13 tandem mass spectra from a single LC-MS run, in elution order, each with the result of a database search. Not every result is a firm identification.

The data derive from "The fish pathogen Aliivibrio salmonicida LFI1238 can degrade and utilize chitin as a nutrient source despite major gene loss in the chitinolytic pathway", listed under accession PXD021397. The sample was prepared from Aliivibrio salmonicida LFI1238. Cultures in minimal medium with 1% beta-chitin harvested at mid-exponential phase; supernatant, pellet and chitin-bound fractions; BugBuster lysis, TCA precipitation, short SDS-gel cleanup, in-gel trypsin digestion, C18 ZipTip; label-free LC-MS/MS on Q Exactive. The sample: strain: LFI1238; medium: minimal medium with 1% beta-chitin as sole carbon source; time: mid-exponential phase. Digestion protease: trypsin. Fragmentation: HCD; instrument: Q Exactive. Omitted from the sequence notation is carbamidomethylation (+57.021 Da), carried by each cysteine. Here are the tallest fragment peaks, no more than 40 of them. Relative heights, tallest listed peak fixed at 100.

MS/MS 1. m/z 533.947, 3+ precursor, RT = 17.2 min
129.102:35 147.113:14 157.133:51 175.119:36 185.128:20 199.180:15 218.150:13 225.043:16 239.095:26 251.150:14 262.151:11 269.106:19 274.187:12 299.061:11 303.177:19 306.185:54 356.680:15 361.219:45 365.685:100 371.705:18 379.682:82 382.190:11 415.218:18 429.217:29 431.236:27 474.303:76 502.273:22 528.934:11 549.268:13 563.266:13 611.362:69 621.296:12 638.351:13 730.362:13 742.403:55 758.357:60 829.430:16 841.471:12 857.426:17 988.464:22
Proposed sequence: VDRYSHVMHLVSR selected as M+1, very high
Elemental formula: C69H111N23O19S
Intensity explained: 60%
Organism: Aliivibrio salmonicida
Neutral mass: 1598.819 Da (M+1 peak)
What each peak is:
- 175.119: y1
- 262.151: y2
- 361.219: y3
- 474.303: y4
- 611.362: y5
- 306.185: y5++
- 742.403: y6
- 371.705: y6++
- 841.471: y7
- 621.296: b5
- 758.357: b6
- 379.682: b6++
- 857.426: b7
- 429.217: b7++
- 988.464: b8
- 563.266: b9++
- 730.362: a6
- 829.430: a7
- 251.150: int HL
- 269.106: int MH
- 382.190: int MHL

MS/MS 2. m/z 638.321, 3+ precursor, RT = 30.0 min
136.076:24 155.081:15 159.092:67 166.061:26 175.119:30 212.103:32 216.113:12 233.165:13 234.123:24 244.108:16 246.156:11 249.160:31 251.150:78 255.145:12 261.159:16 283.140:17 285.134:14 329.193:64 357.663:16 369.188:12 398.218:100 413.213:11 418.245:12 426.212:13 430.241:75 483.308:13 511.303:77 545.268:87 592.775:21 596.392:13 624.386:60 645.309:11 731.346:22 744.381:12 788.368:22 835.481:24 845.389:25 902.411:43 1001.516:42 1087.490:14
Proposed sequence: none found
Neutral mass: 1911.941 Da

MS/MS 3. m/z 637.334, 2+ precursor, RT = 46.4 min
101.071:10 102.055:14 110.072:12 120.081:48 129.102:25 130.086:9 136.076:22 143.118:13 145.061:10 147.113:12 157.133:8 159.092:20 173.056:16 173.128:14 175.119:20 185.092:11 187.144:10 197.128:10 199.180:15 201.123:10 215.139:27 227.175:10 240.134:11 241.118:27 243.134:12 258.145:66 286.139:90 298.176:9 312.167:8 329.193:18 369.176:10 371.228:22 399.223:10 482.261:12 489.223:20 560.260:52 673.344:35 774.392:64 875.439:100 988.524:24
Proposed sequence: N[Deamidated]GLLTTLACGPR, very high
Elemental formula: C53H92N16O18S
Intensity explained: 68%
Organism: Aliivibrio salmonicida
Neutral mass: 1272.653 Da
What each peak is:
- 175.119: y1
- 329.193: y3
- 489.223: y4
- 560.260: y5
- 673.344: y6
- 774.392: y7
- 875.439: y8
- 988.524: y9
- 173.056: b2
- 286.139: b3
- 399.223: b4
- 312.167: y3-NH3
- 482.261: b5-H2O
- 145.061: a2
- 258.145: a3
- 371.228: a4
- 187.144: int LT-CO
- 197.128: int LT-H2O
- 199.180: int LL-CO
- 215.139: int LT
- 227.175: int LL

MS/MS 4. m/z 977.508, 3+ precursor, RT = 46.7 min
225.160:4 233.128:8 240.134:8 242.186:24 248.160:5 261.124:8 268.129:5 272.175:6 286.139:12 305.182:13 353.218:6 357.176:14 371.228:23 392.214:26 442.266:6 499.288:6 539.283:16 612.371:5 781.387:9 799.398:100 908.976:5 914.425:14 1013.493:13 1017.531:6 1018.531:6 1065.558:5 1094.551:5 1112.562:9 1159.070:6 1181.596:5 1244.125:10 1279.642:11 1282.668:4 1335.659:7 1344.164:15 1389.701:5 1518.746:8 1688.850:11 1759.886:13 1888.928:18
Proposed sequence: LKEAGLEEYIRENTGLVVDPYFSGTK selected as M+2, very high
Elemental formula: C132H206N32O43
Intensity explained: 76%
Organism: Aliivibrio salmonicida
Neutral mass: 2929.502 Da (M+2 peak)
What each peak is:
- 248.160: y2
- 305.182: y3
- 392.214: y4
- 539.283: y5
- 799.398: y7
- 914.425: y8
- 1013.493: y9
- 1112.562: y10
- 1282.668: y12
- 1094.551: y19++
- 1159.070: y20++
- 1244.125: y22++
- 1279.642: y23++
- 1344.164: y24++
- 242.186: b2
- 371.228: b3
- 442.266: b4
- 499.288: b5
- 612.371: b6
- 908.976: b16++
- 1065.558: b19++
- 781.387: y7-H2O
- 1335.659: y24-NH3++
- 225.160: b2-NH3
- 353.218: b3-H2O
- 233.128: int PY-CO
- 261.124: int PY

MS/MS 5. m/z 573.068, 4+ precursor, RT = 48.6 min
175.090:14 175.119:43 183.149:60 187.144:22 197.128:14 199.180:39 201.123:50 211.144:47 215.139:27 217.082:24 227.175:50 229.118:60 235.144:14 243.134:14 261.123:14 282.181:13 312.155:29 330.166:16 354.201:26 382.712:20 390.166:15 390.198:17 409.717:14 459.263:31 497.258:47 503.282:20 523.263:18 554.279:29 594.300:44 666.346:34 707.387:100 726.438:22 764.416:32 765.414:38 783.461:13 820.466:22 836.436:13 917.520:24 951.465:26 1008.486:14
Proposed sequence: unidentified
Neutral mass: 2288.243 Da

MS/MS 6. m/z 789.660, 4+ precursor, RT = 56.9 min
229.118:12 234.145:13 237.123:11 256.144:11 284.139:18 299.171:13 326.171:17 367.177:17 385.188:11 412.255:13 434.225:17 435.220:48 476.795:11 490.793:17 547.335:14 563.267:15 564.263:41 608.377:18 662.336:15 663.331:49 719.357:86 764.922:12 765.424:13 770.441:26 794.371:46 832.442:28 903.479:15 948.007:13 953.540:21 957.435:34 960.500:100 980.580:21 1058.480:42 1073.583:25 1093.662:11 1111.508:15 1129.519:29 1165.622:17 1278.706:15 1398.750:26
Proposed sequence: KDLKGEVPLIGFSGSPWTLATYMVEGGSSK selected as M+1, high
Elemental formula: C143H224N34O44S
Intensity explained: 54%
Organism: Aliivibrio salmonicida
Neutral mass: 3154.611 Da (M+1 peak)
What each peak is:
- 234.145: y2
- 435.220: y5
- 564.263: y6
- 663.331: y7
- 794.371: y8
- 957.435: y9
- 1058.480: y10
- 1129.519: y11
- 770.441: b7
- 980.580: b9
- 490.793: b9++
- 1093.662: b10
- 547.335: b10++
- 764.922: b15++
- 1111.508: y11-H2O
- 948.007: b18-H2O++
- 229.118: int DL
- 256.144: int PW-CO
- 284.139: int PW
- 326.171: int EVP
- 367.177: int PWT-H2O
- 385.188: int PWT
- 765.424: b15++ isotope

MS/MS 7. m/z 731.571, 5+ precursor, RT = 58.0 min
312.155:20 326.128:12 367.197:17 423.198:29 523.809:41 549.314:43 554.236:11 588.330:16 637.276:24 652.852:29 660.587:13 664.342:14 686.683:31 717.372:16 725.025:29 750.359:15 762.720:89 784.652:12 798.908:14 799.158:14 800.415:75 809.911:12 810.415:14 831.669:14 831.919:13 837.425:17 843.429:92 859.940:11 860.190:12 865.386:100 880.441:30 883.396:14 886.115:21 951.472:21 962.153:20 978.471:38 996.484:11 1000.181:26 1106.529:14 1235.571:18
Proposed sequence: ESLMGHIDIQELIDRGPENAEEELRLDIFNR selected as M+2, very high
Elemental formula: C156H251N45O54S
Intensity explained: 81%
Organism: Aliivibrio salmonicida
Neutral mass: 3652.819 Da (M+2 peak)
What each peak is:
- 549.314: y4
- 664.342: y5
- 523.809: y8++
- 588.330: y9++
- 652.852: y10++
- 717.372: y11++
- 809.911: y13++
- 951.472: y16++
- 686.683: y17+++
- 725.025: y18+++
- 762.720: y19+++
- 800.415: y20+++
- 843.429: y21+++
- 886.115: y22+++
- 962.153: y24+++
- 883.396: b8
- 996.484: b9
- 312.155: b3-H2O
- 637.276: b6-H2O
- 750.359: b7-H2O
- 865.386: b8-H2O
- 978.471: b9-H2O
- 1106.529: b10-H2O
- 1235.571: b11-H2O
- 326.128: int MGH
- 423.198: int GHID
- 810.415: y13++ isotope

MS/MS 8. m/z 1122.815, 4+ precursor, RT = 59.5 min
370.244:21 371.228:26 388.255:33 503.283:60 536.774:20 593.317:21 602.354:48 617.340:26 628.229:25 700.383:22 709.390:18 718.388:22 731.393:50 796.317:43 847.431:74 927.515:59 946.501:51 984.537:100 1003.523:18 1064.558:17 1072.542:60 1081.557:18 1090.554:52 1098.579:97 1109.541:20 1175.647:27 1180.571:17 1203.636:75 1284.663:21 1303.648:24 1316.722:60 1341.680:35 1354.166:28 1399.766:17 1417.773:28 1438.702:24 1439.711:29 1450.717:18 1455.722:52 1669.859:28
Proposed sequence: FRELATEVGSLLTYEATSDFETEKVTINGWNGPVEVDQIK selected as M+2, very high
Elemental formula: C200H309N49O68
Intensity explained: 89%
Organism: Aliivibrio salmonicida
Neutral mass: 4487.231 Da (M+2 peak)
What each peak is:
- 388.255: y3
- 503.283: y4
- 602.354: y5
- 731.393: y6
- 927.515: y8
- 984.537: y9
- 1098.579: y10
- 1284.663: y11
- 1341.680: y12
- 1455.722: y13
- 1669.859: y15
- 617.340: b5
- 718.388: b6
- 847.431: b7
- 946.501: b8
- 1003.523: b9
- 1090.554: b10
- 1203.636: b11
- 1316.722: b12
- 1417.773: b13
- 709.390: b13++
- 1180.571: b21++
- 370.244: y3-H2O
- 371.228: y3-NH3
- 1081.557: y10-NH3
- 1438.702: y13-NH3
- 700.383: b6-H2O
- 1072.542: b10-H2O
- 536.774: b10-H2O++
- 593.317: b11-H2O++
- 1399.766: b13-H2O
- 1450.717: b26-H2O++
- 1175.647: a11
- 1439.711: y13-NH3 isotope

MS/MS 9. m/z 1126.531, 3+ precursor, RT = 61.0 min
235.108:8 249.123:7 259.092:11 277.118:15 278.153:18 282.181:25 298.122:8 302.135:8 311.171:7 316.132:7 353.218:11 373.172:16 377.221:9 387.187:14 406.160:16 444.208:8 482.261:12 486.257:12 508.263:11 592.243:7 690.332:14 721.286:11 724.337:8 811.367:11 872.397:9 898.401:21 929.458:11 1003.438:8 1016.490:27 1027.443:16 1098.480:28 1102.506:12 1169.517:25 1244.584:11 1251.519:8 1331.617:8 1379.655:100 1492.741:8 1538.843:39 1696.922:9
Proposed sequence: AISDVADKESPMSFEEFLPLAAESSSEMVMK selected as M+2, very high
Elemental formula: C146H231N33O52S3
Intensity explained: 85%
Organism: Aliivibrio salmonicida
Neutral mass: 3376.571 Da (M+2 peak)
What each peak is:
- 278.153: y2
- 377.221: y3
- 508.263: y4
- 724.337: y6
- 811.367: y7
- 898.401: y8
- 1027.443: y9
- 1098.480: y10
- 1169.517: y11
- 1379.655: y13
- 690.332: y13++
- 1492.741: y14
- 387.187: b4
- 486.257: b5
- 929.458: b9
- 1016.490: b10
- 1244.584: b12
- 1331.617: b13
- 235.108: int SF
- 249.123: int FE-CO
- 259.092: int EE
- 277.118: int FE
- 282.181: int PLA
- 298.122: int SPM-H2O
- 302.135: int SDV
- 316.132: int SPM
- 353.218: int PLAA
- 373.172: int DKE
- 406.160: int FEE
- 444.208: int ADKE
- 482.261: int PLAAE
- 592.243: int PMSFE
- 721.286: int PMSFEE

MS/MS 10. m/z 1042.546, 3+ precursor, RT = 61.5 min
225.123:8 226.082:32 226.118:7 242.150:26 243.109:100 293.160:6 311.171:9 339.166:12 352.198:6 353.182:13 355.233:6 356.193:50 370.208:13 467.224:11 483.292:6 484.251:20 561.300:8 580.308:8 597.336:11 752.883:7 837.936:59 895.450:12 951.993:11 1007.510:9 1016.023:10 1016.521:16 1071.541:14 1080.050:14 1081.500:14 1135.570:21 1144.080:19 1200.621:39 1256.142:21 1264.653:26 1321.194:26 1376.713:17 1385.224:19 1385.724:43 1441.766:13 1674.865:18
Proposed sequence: NQIQLQLQQQLDGLSEELSEIRGTVER selected as M+1, very high
Elemental formula: C131H222N40O48
Intensity explained: 92%
Organism: Aliivibrio salmonicida
Neutral mass: 3124.616 Da (M+1 peak)
What each peak is:
- 561.300: y5
- 752.883: y13++
- 1674.865: y15
- 837.936: y15++
- 895.450: y16++
- 951.993: y17++
- 1016.023: y18++
- 1080.050: y19++
- 1144.080: y20++
- 1200.621: y21++
- 1264.653: y22++
- 1321.194: y23++
- 1385.224: y24++
- 1441.766: y25++
- 243.109: b2
- 356.193: b3
- 484.251: b4
- 597.336: b5
- 1007.510: y18-NH3++
- 1071.541: y19-NH3++
- 1135.570: y20-NH3++
- 1256.142: y22-NH3++
- 1376.713: y24-NH3++
- 226.082: b2-NH3
- 339.166: b3-NH3
- 467.224: b4-NH3
- 580.308: b5-NH3
- 242.150: int QI
- 355.233: int IQL
- 370.208: int QIQ
- 483.292: int QIQL
- 1016.521: y18++ isotope
- 1385.724: y24++ isotope

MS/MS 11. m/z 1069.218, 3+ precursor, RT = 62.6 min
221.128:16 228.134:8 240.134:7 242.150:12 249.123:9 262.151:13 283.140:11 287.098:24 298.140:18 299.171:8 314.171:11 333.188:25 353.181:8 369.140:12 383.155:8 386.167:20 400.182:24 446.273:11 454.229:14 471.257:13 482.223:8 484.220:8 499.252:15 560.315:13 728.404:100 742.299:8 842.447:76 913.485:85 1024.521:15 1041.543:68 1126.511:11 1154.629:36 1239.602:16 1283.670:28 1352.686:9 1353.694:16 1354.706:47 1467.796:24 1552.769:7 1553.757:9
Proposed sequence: VNGDLPAEWEEKANAIIAELQANPANIASR selected as M+1, high
Elemental formula: C139H222N40O47
Intensity explained: 87%
Organism: Aliivibrio salmonicida
Neutral mass: 3204.632 Da (M+1 peak)
What each peak is:
- 262.151: y2
- 333.188: y3
- 446.273: y4
- 560.315: y5
- 728.404: y7
- 842.447: y8
- 913.485: y9
- 1041.543: y10
- 1154.629: y11
- 1283.670: y12
- 1354.706: y13
- 1467.796: y14
- 1353.694: y25++
- 386.167: b4
- 499.252: b5
- 1024.521: y10-NH3
- 369.140: b4-NH3
- 482.223: b5-NH3
- 471.257: a5
- 228.134: int NI
- 242.150: int LQ
- 283.140: int ANP
- 287.098: int NGD
- 298.140: int PAE
- 299.171: int NAI
- 314.171: int IAE
- 400.182: int NGDL
- 484.220: int PAEW
- 742.299: int PAEWEE

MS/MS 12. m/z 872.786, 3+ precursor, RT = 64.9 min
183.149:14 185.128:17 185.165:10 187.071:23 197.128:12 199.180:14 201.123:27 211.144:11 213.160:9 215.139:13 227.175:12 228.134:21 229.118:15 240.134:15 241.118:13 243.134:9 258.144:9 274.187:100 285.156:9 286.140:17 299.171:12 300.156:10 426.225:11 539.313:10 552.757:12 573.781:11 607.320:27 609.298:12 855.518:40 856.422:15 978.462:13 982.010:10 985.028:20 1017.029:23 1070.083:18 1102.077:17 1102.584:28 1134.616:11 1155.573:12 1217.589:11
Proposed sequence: N[Deamidated]AVQGIAELITRPGM[Oxidation]INVDFADVR, high
Elemental formula: C113H186N32O37S
Intensity explained: 44%
Organism: Aliivibrio salmonicida
Neutral mass: 2615.336 Da
What each peak is:
- 274.187: y2
- 607.320: y5
- 1017.029: y18++
- 1102.077: y20++
- 187.071: b2
- 286.140: b3
- 985.028: y18-CH4SO++
- 1070.083: y20-CH4SO++
- 258.144: a3
- 285.156: int VQG
- 299.171: int AVQ
- 1102.584: y20++ isotope

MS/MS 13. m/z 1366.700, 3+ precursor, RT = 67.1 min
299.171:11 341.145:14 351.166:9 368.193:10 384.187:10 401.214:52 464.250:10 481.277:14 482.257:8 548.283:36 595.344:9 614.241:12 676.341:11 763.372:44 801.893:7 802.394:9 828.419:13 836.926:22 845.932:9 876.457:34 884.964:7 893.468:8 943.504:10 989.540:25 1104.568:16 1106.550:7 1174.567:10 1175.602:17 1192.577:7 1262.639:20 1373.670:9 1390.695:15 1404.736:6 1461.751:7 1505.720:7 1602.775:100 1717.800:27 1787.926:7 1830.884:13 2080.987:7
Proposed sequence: QVASIIMNEHPQIQTIVLSYLDPDQSADILSQFPER selected as M+2, very high
Elemental formula: C181H287N47O59S
Intensity explained: 88%
Organism: Aliivibrio salmonicida
Neutral mass: 4097.078 Da (M+2 peak)
What each peak is:
- 401.214: y3
- 548.283: y4
- 676.341: y5
- 763.372: y6
- 876.457: y7
- 989.540: y8
- 1104.568: y9
- 1175.602: y10
- 1262.639: y11
- 1390.695: y12
- 1505.720: y13
- 1602.775: y14
- 801.893: y14++
- 1717.800: y15
- 1830.884: y16
- 2080.987: y18
- 299.171: b3
- 1461.751: b13
- 845.932: b15++
- 384.187: y3-NH3
- 1373.670: y12-NH3
- 368.193: b4-H2O
- 481.277: b5-H2O
- 482.257: b5-NH3
- 595.344: b6-NH3
- 836.926: b15-H2O++
- 893.468: b16-H2O++
- 943.504: b17-NH3++
- 341.145: int PDQ
- 614.241: int PDQSAD
- 802.394: y14++ isotope